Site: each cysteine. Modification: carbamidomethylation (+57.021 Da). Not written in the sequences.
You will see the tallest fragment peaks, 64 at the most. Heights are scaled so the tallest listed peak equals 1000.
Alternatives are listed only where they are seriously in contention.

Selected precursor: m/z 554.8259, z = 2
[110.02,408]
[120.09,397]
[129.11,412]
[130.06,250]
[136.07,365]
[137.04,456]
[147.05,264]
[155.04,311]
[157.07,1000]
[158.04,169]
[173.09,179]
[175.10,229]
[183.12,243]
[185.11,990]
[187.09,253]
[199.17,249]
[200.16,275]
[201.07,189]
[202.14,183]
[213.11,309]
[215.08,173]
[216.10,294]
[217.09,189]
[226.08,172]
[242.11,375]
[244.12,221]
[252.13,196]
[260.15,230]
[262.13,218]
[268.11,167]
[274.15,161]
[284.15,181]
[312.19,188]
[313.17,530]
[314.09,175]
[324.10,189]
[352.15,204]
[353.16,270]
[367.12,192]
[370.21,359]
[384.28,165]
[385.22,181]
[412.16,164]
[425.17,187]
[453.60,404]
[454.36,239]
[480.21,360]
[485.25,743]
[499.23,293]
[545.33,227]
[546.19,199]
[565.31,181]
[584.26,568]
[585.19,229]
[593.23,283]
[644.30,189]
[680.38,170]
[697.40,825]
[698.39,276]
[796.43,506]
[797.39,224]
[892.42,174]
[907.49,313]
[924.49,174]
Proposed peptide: ALQVLVDQSK(+8.01) (prob. 99%)
Calculated monoisotopic mass: 1107.6379 Da; Bonds covered: 8 of 9; Protein: Vam6/Vps39-like protein (VPS39, Q96JC1); Protein positions: 518-527; Observed mass: 1107.637 Da; Residues whose order the peaks leave open: A1-L2
Peak annotations:
m/z 157.07: a2
m/z 185.11: b2
m/z 697.40: y6
m/z 485.25: y4
m/z 584.26: y5
m/z 313.17: b3
m/z 796.43: y7
m/z 137.04: y1-H2O
m/z 242.11: y2
m/z 370.21: y3
m/z 155.04: y1
m/z 698.39: y6 isotope
m/z 353.16: y3-NH3
m/z 585.19: y5 isotope
m/z 797.39: y7 isotope
m/z 352.15: y3-H2O
m/z 924.49: y8
m/z 680.38: y6-NH3
m/z 384.28: a4
m/z 412.16: b4

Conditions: The origin of the sample is Homo sapiens. Acquisition instrument: Orbitrap Fusion. The fragment scans are low resolution (about ±0.5 m/z).